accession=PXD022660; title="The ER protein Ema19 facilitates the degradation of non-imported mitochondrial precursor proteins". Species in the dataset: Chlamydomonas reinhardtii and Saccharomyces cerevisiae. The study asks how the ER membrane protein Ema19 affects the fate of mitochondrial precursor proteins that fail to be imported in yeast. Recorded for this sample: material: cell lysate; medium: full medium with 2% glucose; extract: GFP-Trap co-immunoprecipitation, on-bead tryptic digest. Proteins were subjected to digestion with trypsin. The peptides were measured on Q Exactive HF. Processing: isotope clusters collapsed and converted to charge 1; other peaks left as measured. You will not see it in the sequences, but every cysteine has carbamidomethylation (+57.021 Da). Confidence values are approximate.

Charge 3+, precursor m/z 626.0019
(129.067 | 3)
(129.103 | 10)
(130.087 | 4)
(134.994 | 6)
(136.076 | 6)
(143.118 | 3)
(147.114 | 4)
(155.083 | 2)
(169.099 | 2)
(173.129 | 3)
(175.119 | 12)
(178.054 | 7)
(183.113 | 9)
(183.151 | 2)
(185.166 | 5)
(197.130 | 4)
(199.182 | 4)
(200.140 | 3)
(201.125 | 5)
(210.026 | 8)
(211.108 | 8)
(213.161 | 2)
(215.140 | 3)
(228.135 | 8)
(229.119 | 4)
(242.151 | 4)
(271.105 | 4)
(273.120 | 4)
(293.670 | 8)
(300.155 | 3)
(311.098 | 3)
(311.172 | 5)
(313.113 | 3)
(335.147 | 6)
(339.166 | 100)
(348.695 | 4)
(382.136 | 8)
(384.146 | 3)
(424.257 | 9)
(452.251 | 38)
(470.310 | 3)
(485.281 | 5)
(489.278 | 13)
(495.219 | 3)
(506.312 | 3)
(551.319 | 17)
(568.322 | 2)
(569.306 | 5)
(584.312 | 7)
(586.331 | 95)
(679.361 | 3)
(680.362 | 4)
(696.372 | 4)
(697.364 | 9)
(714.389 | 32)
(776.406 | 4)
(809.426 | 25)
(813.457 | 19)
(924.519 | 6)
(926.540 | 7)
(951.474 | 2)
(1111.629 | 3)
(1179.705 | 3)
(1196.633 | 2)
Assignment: unknown